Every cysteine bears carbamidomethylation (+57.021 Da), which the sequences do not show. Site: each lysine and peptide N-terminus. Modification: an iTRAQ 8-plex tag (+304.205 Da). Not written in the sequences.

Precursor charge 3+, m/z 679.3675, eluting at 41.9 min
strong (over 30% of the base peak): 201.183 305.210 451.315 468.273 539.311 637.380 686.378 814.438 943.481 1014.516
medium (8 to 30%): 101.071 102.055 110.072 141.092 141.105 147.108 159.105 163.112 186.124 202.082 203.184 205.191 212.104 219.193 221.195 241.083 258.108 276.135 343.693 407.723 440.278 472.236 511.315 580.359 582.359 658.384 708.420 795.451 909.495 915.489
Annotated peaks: y1+ = 451.315, y2+ = 580.359, y3+ = 637.380, y4+ = 708.420, y5+ = 795.451, y6+ = 909.495, b1+ = 468.273, b2+ = 539.311, b3+ = 686.378, b4+ = 814.438, b5+ = 943.481, b6+ = 1014.516, a1+ = 440.278, a2+ = 511.315, a3+ = 658.384, a5+ = 915.489, internal NS = 202.082, internal QE = 258.108, internal FQ = 276.135, immonium Q = 101.071, immonium E = 102.055, intact tag = 305.210
Best candidate: YAFQEALNSAGEK
Match confidence: almost certain, 99%
Elemental formula: C77[13C]14H142N22[15N]2O28
Calculated mass: 2035.0836 Da
Matched intensity: 72%
Bonds covered: 12 of 12
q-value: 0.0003
Neutral mass: 2035.081 Da
Order not shown by the fragments: none

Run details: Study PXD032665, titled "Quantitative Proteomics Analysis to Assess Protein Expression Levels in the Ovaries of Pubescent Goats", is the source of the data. Species sampled: Capra hircus. Cleavage enzyme: trypsin. Spectra from Q Exactive HF.